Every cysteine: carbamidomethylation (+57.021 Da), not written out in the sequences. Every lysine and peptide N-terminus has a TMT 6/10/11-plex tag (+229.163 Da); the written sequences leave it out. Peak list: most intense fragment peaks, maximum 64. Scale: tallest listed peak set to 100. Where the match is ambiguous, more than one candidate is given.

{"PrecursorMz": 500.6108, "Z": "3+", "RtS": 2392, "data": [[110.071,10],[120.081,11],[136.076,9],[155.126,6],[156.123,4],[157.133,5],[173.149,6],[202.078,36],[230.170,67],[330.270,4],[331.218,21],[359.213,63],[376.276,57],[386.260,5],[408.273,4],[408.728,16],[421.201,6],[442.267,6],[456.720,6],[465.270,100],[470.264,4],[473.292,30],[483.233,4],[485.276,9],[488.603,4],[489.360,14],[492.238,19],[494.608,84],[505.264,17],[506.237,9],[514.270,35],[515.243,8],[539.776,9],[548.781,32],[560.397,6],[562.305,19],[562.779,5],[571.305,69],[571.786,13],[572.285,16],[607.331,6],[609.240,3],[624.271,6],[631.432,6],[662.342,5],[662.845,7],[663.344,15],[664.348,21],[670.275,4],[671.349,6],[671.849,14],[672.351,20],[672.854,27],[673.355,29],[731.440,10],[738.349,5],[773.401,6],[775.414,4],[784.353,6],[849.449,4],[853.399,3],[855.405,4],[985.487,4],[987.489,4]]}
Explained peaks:
y1 +K: 376.276
y2 +I: 489.360
y3 +A: 560.397
y4 +A: 631.432
y8²⁺: 571.305
b1 +E: 359.213
b3 +PD[Cation:Ca]: 609.240
y7-NH3²⁺: 514.270
y8-H2O²⁺: 562.305
a1: 331.218
prec-H2O³⁺: 494.608
F immonium: 120.081
intact tag: 230.170
Best match: EPDIFAAIK, carrying a calcium ion in place of two protons (+37.947 Da) at an undetermined site [fairly high]
Protein match: Phosphoenolpyruvate carboxykinase (ATP) (pckA, A0A411DR61) | Measured neutral mass: 1498.811 Da

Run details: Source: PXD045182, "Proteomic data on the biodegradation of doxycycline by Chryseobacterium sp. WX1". The specimen is from Chryseobacterium sp. P567. Proteins were proteolysed with trypsin. Setup: Orbitrap Exploris 480, HCD.